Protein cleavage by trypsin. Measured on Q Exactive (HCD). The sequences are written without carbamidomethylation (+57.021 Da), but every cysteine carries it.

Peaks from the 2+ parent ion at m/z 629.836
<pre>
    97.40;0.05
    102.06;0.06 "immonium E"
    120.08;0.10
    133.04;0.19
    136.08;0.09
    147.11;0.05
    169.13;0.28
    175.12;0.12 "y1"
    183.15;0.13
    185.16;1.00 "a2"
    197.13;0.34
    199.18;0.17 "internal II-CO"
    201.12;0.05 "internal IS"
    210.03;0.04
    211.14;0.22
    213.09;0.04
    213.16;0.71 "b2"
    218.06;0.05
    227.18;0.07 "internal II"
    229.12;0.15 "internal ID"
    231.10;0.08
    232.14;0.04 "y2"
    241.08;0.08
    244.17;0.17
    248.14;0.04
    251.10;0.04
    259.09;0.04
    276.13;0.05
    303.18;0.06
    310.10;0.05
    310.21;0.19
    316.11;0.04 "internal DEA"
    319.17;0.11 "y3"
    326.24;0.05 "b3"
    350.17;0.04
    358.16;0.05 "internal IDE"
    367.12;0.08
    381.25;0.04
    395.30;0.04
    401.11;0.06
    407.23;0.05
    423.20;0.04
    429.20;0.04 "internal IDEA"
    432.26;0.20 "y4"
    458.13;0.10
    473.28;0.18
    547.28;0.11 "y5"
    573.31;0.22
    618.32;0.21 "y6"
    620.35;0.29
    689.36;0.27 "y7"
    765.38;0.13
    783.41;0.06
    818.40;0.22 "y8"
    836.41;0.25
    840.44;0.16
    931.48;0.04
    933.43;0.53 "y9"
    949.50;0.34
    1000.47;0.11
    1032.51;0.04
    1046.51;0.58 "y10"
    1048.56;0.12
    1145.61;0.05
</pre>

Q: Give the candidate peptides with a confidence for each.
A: VIIDEAADISGR (high)

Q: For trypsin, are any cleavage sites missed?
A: The peptide contains none.

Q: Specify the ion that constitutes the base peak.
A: The peak at m/z 185.16 is assigned to a2, which represents the first 2 residues (VI), charge 1+, minus CO.